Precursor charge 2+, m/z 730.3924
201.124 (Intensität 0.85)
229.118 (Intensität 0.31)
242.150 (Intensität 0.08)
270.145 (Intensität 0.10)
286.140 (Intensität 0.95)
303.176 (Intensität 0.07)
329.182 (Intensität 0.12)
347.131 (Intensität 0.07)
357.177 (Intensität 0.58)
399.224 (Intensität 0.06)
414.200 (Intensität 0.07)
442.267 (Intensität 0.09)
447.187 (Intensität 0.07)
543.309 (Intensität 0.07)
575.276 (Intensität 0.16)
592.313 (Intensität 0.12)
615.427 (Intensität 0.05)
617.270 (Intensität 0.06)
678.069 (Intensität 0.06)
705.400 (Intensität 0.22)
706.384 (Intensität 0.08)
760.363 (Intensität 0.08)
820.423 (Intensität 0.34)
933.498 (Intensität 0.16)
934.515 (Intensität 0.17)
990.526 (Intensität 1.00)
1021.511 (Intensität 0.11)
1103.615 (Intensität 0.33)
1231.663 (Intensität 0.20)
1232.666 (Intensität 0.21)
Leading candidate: DIGAIGIDIW[Dioxidation]QVK
Certainty: 0.85
Modified residues: dioxidation on W10; Formula: C66H106N16O21; Monoisotopic mass: 1458.7718 Da; Share of listed intensity explained: 85%; Backbone bonds with an ion: 8 of 12; Protein: Calreticulin (RvY_13628-1, A0A1D1VNI9); Organism: Ramazzottius varieornatus; Residues whose order the peaks leave open: D1-I2, W10-K13
Annotated peaks: 201.124 = a2; 229.118 = b2; 242.150 = internal IGA; 286.140 = b3; 329.182 = a4; 357.177 = b4; 399.224 = internal IGID; 447.187 = internal DIW[Dioxidation]; 543.309 = y9-H2O++; 575.276 = y4-NH3; 592.313 = y4; 705.400 = y5; 820.423 = y6; 933.498 = y7; 990.526 = y8; 1103.615 = y9; 1231.663 = y11; 1232.666 = y11 isotope

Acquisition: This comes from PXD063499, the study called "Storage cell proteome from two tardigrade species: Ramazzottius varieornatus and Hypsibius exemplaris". Species listed for the study: Ramazzottius varieornatus and Hypsibius exemplaris. Recorded for this sample: material: storage cells; treatment: starved 48 h. Peptides were produced with trypsin as the protease. Precursors were fragmented using HCD; instrument: Orbitrap Exploris 480.